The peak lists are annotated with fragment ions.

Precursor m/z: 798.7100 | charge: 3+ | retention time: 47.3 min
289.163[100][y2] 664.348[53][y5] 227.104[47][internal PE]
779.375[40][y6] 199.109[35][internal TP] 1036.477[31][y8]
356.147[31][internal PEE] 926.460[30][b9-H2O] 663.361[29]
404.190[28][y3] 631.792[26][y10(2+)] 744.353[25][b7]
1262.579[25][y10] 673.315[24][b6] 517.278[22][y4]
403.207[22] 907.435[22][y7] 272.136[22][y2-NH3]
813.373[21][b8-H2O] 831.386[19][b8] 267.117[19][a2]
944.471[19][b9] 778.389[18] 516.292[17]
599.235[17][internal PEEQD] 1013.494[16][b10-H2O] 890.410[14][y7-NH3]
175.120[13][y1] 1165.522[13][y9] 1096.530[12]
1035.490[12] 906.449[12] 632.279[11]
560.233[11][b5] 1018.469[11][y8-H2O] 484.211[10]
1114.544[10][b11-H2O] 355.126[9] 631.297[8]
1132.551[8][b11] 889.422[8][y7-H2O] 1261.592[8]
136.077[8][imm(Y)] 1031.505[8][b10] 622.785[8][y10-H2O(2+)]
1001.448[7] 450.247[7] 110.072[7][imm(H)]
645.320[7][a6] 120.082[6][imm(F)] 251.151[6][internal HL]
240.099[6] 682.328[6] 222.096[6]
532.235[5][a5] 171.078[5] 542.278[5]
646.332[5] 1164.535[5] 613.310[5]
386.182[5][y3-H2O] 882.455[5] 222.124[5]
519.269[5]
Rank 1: MYGAHLASISTPEEQDFIN(deam)NR
Est. probability: 75%
Close rivals: MYGAHLASISTPEEQ(deam)DFINNR (20%)
Protein's organism: Homo sapiens | Measured neutral mass: 2393.108 Da

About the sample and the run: The biological source of the sample is Homo sapiens. Proteolysis: trypsin. Precursors were fragmented using HCD.